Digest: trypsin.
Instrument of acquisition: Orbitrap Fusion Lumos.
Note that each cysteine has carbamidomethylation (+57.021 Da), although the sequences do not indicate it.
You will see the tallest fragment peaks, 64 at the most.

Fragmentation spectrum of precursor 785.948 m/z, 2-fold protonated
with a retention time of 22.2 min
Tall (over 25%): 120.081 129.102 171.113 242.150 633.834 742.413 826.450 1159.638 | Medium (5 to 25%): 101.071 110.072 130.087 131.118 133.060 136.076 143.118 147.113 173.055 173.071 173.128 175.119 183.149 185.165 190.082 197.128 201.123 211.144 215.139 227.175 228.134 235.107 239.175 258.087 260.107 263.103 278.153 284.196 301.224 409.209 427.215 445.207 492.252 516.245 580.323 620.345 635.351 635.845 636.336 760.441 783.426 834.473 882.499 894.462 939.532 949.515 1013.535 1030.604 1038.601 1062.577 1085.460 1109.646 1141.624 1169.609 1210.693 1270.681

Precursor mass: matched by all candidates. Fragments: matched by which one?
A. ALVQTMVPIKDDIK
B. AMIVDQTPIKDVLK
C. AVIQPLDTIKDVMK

AVIQPLDTIKDVMK, choice C.

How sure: almost certain, 99%
Ion assignments:
- 101.071: imm. Q
- 129.102: y1-18
- 130.087: y1-17
- 143.118: a2
- 147.113: y1
- 171.113: b2
- 278.153: y2
- 284.196: b3
- 492.252: y4
- 580.323: y10^2+
- 620.345: y5
- 635.351: y11-18^2+
- 635.845: y11-17^2+
- 834.473: y7
- 949.515: y8
- 1062.577: y9
- 1141.624: y10-18
- 1159.638: y10
- 1270.681: y11-17